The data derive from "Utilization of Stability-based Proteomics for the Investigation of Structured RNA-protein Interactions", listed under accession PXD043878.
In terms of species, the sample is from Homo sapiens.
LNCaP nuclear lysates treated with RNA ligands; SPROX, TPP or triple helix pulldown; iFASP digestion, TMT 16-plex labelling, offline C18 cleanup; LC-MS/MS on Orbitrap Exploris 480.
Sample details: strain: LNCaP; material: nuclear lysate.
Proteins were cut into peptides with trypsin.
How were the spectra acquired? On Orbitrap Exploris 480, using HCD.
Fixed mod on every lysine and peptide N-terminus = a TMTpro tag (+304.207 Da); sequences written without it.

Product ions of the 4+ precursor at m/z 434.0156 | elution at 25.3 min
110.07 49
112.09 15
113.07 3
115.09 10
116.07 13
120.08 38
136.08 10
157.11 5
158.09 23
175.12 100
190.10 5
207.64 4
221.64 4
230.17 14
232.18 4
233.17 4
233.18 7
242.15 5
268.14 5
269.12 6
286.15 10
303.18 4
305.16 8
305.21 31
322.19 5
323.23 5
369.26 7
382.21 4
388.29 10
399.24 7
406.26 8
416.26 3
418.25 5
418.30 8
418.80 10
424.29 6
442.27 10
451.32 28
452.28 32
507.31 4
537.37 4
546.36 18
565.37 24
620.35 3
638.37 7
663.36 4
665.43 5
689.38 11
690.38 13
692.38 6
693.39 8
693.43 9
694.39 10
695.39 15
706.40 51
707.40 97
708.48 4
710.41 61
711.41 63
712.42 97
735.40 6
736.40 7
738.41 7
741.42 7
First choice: KVPHNINFR
Posterior probability: 75%
What each peak is: 175.12: y1; 322.19: y2; 663.36: y5; 369.26: b1++; 418.80: b2++; 157.11: y1-H2O; 158.09: y1-NH3; 305.16: y2-NH3; 110.07: H immonium; 112.09: R-NH3 immonium; 120.08: F immonium; 305.21: whole tag